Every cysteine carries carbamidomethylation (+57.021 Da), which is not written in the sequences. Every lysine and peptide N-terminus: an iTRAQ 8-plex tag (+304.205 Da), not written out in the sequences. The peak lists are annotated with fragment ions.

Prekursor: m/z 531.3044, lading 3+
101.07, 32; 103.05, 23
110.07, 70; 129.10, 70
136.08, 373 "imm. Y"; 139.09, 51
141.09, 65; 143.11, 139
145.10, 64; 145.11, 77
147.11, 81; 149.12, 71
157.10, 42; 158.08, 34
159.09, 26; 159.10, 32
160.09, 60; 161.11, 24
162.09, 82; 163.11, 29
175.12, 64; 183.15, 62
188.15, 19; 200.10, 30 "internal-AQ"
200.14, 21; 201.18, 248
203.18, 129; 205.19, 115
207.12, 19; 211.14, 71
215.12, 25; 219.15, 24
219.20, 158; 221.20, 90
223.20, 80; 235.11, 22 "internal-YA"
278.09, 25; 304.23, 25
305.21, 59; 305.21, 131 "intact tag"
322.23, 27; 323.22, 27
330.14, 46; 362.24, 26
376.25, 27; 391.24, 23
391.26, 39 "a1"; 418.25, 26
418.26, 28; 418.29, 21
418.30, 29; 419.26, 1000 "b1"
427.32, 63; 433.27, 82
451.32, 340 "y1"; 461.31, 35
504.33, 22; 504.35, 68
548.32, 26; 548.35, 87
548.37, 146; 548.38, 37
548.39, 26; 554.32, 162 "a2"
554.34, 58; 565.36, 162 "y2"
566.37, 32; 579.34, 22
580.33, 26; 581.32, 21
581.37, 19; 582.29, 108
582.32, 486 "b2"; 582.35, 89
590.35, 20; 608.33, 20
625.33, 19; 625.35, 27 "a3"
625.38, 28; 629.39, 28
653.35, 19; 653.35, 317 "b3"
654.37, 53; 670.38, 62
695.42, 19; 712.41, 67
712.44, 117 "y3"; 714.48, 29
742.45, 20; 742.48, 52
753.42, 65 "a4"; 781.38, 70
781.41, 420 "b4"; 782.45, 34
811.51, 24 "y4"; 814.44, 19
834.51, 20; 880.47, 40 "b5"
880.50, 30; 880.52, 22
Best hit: NYAQVFNK
Reliability: 99%
Modifications: only the fixed ones
Precursor mass error: -4.1 ppm
Share of listed intensity explained: 47%
Cleavages seen: 7 of 7
Protein match: eIF5-mimic protein 1 (BZW2, A0ABI7VZR8)
Measured neutral mass: 1590.891 Da
Order taken from the database: none

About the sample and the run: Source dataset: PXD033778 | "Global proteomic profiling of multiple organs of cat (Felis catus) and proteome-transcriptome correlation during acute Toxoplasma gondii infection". The biological material was derived from Felis catus. Sample conditions: time: 7 days post-infection. The protease used was trypsin. The instrument was TripleTOF 5600.